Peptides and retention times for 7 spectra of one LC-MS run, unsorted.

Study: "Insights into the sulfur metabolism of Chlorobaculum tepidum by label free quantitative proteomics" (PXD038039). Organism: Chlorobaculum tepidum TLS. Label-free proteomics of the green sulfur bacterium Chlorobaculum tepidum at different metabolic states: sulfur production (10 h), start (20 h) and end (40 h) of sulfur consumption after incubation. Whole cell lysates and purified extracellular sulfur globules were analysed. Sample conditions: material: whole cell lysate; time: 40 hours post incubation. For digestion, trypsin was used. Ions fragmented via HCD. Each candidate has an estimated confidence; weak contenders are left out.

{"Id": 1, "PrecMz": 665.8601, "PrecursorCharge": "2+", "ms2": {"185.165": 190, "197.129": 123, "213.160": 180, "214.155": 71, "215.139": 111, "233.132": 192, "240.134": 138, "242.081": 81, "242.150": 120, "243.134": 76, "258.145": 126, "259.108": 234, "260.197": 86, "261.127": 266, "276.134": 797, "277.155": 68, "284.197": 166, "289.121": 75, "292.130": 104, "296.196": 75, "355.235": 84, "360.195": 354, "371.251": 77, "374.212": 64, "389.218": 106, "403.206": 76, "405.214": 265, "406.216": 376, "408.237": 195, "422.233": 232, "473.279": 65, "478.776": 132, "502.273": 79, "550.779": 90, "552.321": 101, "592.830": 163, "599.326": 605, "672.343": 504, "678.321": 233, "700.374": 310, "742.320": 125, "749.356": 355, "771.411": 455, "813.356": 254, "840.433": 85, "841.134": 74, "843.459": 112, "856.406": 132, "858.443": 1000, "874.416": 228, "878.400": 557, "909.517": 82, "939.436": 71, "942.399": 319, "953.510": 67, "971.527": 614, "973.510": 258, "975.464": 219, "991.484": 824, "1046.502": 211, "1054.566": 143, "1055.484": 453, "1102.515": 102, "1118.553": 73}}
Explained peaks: [(403.206, "y3 +NNR"), (502.273, "y4 +V"), (599.326, "y5 +P"), (700.374, "y6 +T"), (771.411, "y7 +A"), (858.443, "y8 +S"), (971.527, "y9 +L"), (1118.553, "y10 +M(+15.99)"), (213.160, "b2 +VL"), (360.195, "b3 +M(+15.99)"), (473.279, "b4 +L"), (840.433, "y8-H2O"), (953.510, "y9-H2O"), (1054.566, "y10-CH4SO"), (550.779, "y10-H2O^2+"), (296.196, "b3-CH4SO"), (185.165, "a2"), (374.212, "int LM(+15.99)L")]
Peptide call: VLM(+15.99)LSATPVNNR, 99%
Looks chimeric with: FQIEAGM(+15.99)EYAR/2 at m/z 665.81, with b2 276.134, b3 389.218, y6 742.320, y7 813.356, y8 942.399, y9 1055.484
RT: 88.3 min

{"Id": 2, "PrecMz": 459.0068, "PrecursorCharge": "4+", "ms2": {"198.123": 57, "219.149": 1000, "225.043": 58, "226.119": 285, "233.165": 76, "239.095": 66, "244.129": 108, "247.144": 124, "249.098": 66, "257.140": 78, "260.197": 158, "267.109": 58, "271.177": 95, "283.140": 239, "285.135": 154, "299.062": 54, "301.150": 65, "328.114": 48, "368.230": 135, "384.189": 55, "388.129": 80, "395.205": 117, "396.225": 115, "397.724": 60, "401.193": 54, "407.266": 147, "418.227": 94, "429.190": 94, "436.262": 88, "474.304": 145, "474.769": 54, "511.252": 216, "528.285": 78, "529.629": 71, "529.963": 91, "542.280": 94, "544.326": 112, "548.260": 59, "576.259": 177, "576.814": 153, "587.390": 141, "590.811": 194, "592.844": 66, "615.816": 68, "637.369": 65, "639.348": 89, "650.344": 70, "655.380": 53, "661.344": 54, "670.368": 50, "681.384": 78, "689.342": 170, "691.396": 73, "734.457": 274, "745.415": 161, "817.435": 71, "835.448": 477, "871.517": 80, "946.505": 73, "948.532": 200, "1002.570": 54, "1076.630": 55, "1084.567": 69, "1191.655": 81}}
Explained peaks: [(260.197, "y2 +IK"), (407.266, "y3 +F"), (544.326, "y4 +H"), (691.396, "y5 +F"), (835.448, "y7 +GS"), (418.227, "y7^2+"), (948.532, "y8 +L"), (474.769, "y8^2+"), (1076.630, "y9 +K"), (1191.655, "y10 +D"), (681.384, "y12^2+ +GI"), (745.415, "y14^2+ +GA"), (529.629, "y15^3+ +P"), (247.144, "b2 +VF"), (817.435, "y7-H2O"), (219.149, "a2"), (226.119, "int PGA"), (283.140, "int PGAG"), (396.225, "int PGAGI"), (429.190, "int GSFH"), (511.252, "int PGAGID"), (529.963, "y15^3+ M+1")]
Peptide call: VFPGAGIDKLGSFHFIK, 99%
Looks chimeric with: KGDM(+15.99)DSALEHFISVLR/4 at m/z 459.23, with b3 301.150, y4 474.304, y5 587.390, y6 734.457, y7 871.517
RT: 157.3 min

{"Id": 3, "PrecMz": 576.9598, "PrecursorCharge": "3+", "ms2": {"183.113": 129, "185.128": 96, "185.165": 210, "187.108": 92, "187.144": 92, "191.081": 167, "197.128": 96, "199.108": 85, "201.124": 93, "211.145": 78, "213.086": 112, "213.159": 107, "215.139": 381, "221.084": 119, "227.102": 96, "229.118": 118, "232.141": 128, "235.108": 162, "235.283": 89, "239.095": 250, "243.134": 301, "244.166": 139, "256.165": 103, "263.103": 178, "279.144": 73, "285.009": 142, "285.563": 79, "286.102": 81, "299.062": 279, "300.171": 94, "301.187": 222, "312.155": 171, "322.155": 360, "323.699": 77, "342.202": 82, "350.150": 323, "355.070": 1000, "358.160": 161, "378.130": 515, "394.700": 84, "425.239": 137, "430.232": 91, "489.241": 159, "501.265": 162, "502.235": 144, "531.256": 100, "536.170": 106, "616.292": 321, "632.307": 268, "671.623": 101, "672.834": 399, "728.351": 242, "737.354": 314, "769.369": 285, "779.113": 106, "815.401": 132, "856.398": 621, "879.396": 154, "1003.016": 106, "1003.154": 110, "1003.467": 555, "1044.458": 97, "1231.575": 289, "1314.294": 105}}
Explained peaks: [(244.166, "y2 +PK"), (301.187, "y3 +G"), (430.232, "y4 +E"), (501.265, "y5 +A"), (632.307, "y6 +M"), (769.369, "y7 +H"), (856.398, "y8 +S"), (1003.467, "y9 +F"), (502.235, "y9^2+"), (1231.575, "y11 +DL"), (616.292, "y11^2+"), (672.834, "y12^2+ +L"), (737.354, "y13^2+ +E"), (256.165, "b3 +AAI"), (728.351, "y13-H2O^2+"), (342.202, "int LDL"), (358.160, "int ELD")]
Peptide call: AAIELDLFSHMAEGPK, 99%
RT: 149.1 min

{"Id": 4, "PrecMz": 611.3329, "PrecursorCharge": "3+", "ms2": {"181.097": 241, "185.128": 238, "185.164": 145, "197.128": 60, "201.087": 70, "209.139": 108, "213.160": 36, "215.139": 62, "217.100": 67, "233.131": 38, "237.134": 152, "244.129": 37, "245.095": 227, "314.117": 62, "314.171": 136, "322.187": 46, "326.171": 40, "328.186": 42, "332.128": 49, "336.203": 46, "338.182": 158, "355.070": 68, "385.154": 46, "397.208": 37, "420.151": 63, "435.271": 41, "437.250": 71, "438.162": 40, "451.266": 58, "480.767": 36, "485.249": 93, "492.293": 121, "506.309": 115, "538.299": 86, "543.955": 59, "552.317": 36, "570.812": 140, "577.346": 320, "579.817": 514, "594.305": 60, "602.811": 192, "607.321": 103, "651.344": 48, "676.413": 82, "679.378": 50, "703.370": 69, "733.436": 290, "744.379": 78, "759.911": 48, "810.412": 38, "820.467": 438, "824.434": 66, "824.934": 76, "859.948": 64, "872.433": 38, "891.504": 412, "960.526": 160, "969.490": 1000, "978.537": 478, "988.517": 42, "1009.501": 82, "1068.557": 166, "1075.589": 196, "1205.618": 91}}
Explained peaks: [(492.293, "y4"), (607.321, "y5 +D"), (744.379, "y6 +H"), (872.433, "y7 +Q"), (969.490, "y8 +P"), (485.249, "y8^2+"), (1068.557, "y9 +V"), (1205.618, "y10 +H"), (703.370, "y12^2+ +TV"), (759.911, "y13^2+ +I"), (824.434, "y14^2+ +E"), (859.948, "y15^2+ +A"), (185.128, "b2 +LA"), (314.171, "b3 +E"), (594.305, "y10-H2O^2+"), (336.203, "int VHV"), (338.182, "int TVH"), (437.250, "int TVHV"), (451.266, "int ITVH"), (824.934, "y14^2+ M+1")]
Peptide call: LAEITVHVPQHDFVAR, 99%
Looks chimeric with: M(+15.99)PSASGVAAIFR/2 at m/z 611.82, with b2 245.095, y2 322.187, b3 332.128, y3 435.271, y4 506.309, y5 577.346, y6 676.413, y7 733.436, y8 820.467, y9 891.504, y10 978.537, y11 1075.589
RT: 116.5 min

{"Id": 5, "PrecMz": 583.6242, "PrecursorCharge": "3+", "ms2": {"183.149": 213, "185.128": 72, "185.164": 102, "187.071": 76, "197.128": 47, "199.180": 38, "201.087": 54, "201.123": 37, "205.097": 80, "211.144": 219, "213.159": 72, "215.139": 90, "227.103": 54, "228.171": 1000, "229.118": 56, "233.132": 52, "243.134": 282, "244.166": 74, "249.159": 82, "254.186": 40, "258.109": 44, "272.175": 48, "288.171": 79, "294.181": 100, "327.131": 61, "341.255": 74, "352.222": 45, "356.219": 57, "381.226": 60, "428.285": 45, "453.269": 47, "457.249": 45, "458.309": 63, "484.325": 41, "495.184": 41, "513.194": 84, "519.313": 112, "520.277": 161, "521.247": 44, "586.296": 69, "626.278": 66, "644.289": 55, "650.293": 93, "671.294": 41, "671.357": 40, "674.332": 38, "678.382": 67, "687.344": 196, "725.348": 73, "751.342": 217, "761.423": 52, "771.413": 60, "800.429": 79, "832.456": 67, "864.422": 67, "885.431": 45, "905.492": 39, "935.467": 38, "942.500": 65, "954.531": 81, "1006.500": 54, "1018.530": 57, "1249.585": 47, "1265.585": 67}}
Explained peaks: [(521.247, "y4"), (650.293, "y5 +E"), (751.342, "y6 +T"), (864.422, "y7 +I"), (935.467, "y8 +A"), (1006.500, "y9 +A"), (201.087, "b2 +EA"), (258.109, "b3 +G"), (644.289, "b7"), (885.431, "b10 +VAA"), (457.249, "y4-CH4SO"), (586.296, "y5-CH4SO"), (687.344, "y6-CH4SO"), (800.429, "y7-CH4SO"), (942.500, "y9-CH4SO"), (327.131, "b4-H2O"), (513.194, "b6-H2O"), (626.278, "b7-H2O"), (725.348, "b8-H2O")]
Peptide call: EAGSGELVAAITEQAM(+15.99)R, 90%
RT: 123.1 min

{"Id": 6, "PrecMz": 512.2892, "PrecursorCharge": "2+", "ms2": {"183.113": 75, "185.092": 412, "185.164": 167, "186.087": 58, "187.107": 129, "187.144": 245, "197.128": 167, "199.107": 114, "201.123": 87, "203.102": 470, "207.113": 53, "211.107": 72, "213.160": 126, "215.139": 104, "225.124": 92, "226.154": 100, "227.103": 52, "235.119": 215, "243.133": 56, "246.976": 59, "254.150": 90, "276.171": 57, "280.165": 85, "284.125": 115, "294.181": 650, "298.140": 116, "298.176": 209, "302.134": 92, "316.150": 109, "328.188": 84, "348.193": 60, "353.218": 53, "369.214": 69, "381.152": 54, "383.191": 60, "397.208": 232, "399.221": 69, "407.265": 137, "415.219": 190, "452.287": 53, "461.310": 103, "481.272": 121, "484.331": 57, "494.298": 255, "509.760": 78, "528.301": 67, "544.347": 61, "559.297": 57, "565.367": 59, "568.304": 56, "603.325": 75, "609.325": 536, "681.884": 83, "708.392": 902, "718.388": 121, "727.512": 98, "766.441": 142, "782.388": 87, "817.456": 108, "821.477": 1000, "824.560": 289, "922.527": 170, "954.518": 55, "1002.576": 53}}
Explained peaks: [(294.181, "y2 +FK"), (407.265, "y3 +I"), (494.298, "y4 +S"), (609.325, "y5 +D"), (708.392, "y6 +V"), (821.477, "y7 +L"), (922.527, "y8 +T"), (203.102, "b2 +TT"), (276.171, "y2-H2O"), (185.092, "b2-H2O"), (298.176, "b3-H2O"), (183.113, "int SI-H2O"), (185.164, "int LV-CO"), (187.144, "int TL-CO"), (197.128, "int TL-H2O"), (201.123, "int SI"), (213.160, "int LV"), (215.139, "int TL"), (284.125, "int VDS-H2O"), (298.140, "int DSI-H2O"), (302.134, "int VDS"), (316.150, "int DSI"), (328.188, "int LVD"), (348.193, "int SIF"), (415.219, "int LVDS")]
Peptide call: TTLVDSIFK, 99%
RT: 129.3 min

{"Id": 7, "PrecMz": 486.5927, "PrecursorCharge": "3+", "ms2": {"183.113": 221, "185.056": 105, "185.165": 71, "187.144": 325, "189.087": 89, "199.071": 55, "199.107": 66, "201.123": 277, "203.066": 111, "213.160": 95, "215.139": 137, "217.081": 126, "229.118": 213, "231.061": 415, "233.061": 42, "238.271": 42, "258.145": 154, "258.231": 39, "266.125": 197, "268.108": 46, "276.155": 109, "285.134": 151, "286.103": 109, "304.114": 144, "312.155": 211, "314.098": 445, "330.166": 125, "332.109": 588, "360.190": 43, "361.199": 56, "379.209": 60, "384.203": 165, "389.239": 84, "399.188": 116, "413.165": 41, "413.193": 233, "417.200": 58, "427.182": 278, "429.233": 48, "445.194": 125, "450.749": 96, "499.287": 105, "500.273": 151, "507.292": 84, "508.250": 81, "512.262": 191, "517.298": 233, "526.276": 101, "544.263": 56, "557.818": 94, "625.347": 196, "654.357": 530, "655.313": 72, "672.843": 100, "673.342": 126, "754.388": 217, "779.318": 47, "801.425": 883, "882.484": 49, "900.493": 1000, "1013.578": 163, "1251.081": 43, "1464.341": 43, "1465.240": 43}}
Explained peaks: [(276.155, "y2 +EK"), (389.239, "y3 +L"), (517.298, "y4 +Q"), (654.357, "y5 +H"), (801.425, "y6 +F"), (900.493, "y7 +V"), (450.749, "y7^2+"), (1013.578, "y8 +I"), (507.292, "y8^2+"), (557.818, "y9^2+ +T"), (672.843, "y11^2+ +DD"), (229.118, "b2 +ID"), (445.194, "b4 +DT"), (258.145, "y2-H2O"), (499.287, "y4-H2O"), (500.273, "y4-NH3"), (882.484, "y7-H2O"), (427.182, "b4-H2O"), (201.123, "a2"), (417.200, "a4"), (185.165, "int IV-CO"), (187.144, "int TI-CO"), (189.087, "int DT-CO"), (199.071, "int DT-H2O"), (203.066, "int DD-CO"), (213.160, "int IV"), (215.139, "int TI"), (217.081, "int DT"), (231.061, "int DD"), (266.125, "int HQ"), (285.134, "int FH"), (312.155, "int DTI-H2O"), (314.098, "int DDT-H2O"), (330.166, "int DTI"), (332.109, "int DDT"), (379.209, "int HQL"), (384.203, "int VFH"), (413.193, "int FHQ"), (429.233, "int DTIV"), (508.250, "int HQLE"), (512.262, "int VFHQ"), (526.276, "int FHQL"), (673.342, "y11^2+ M+1")]
Peptide call: IDDTIVFHQLEK, 99%
RT: 112.4 min